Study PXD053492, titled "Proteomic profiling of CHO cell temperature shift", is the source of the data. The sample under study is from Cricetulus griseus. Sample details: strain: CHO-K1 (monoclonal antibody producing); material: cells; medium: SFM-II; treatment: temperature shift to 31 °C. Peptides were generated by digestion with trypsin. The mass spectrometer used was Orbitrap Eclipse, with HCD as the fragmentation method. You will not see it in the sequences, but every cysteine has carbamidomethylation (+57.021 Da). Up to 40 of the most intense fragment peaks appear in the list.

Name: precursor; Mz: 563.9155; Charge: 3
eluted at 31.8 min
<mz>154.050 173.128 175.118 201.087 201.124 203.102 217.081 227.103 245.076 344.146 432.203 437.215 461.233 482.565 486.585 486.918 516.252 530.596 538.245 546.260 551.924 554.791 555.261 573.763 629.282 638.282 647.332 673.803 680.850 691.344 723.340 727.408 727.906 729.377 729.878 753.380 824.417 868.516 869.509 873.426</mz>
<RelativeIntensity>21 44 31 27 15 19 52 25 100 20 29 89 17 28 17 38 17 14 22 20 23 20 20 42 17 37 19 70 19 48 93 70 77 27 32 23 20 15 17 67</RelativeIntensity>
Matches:
1. DEVAEASDPESKPCR | 99%
PTMs: only the fixed ones
Monoisotopic mass: 1688.7312 Da
Precursor error: -3.8 ppm
Explained intensity: 55%
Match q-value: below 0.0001
Precursor neutral mass: 1688.725 Da
Stretches of unproven order: D1-E2, S7-D8, P9-E10, S11-K12, P13-C14
Fragment matches: 175.12 [y1 +R]; 432.20 [y3 +PC]; 647.33 [y5 +SK]; 873.43 [y7 +PE]; 437.22 [y7^2]; 538.25 [y9^2 +SD]; 573.76 [y10^2 +A]; 638.28 [y11^2 +E]; 673.80 [y12^2 +A]; 723.34 [y13^2 +V]; 482.57 [y13^3]; 245.08 [b2 +DE]; 344.15 [b3 +V]; 629.28 [y11-18^2]; 217.08 [a2]; 201.09 [internal AE]; 227.10 [internal PE]